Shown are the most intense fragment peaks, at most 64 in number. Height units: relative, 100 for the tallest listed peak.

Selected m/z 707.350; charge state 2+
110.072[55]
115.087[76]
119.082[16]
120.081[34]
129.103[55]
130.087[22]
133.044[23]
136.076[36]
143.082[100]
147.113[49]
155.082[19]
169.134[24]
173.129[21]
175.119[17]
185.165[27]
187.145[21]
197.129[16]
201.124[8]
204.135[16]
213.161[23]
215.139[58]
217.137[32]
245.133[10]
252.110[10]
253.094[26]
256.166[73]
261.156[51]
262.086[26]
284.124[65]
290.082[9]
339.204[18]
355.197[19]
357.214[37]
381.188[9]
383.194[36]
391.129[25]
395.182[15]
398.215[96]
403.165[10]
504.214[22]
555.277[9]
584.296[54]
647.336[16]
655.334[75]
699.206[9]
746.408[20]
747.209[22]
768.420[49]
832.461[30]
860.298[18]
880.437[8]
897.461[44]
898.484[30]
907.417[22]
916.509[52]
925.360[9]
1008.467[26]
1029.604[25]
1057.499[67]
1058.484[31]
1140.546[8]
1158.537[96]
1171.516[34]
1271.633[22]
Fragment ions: 147.113 is y1+, 261.156 is y2+, 398.215 is y3+, 584.296 is y4+, 655.334 is y5+, 768.420 is y6+, 897.461 is y7+, 1057.499 is y8+, 1158.537 is y9+, 1271.633 is y10+, 143.082 is b1+, 256.166 is b2+, 357.214 is b3+, 129.103 is y1-H2O+, 130.087 is y1-NH3+, 381.188 is y3-NH3+, 880.437 is y7-NH3+, 339.204 is b3-H2O+, 115.087 is a1+, 187.145 is int(IT-CO), 197.129 is int(IT-H2O), 215.139 is int(IT), 252.110 is int(HN), 262.086 is int(TC(+57.02)), 290.082 is int(C(+57.02)E), 391.129 is int(TC(+57.02)E), 395.182 is int(AWH), 403.165 is int(C(+57.02)EI), 504.214 is int(ITC(+57.02)E), 110.072 is imm. H, 133.044 is imm. C(cam)
Suggested sequence: (+43.01)-VITC(+57.02)EIAWHNK, confident
Elemental formula: C62H96N18O18S | Theoretical neutral mass: 1412.6871 Da | Matched intensity: 62% | From protein: Chromatin assembly factor 1 subunit B (CHAF1B, Q13112) | Species: Homo sapiens | Precursor neutral mass: 1412.685 Da | Order not shown by the fragments: none

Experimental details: Organism(s): Homo sapiens. Conditions of this sample: strain: HEK293T; material: cells; method: Q Exactive, data-dependent MS/MS. Proteins were subjected to digestion with trypsin. Frag. method: HCD.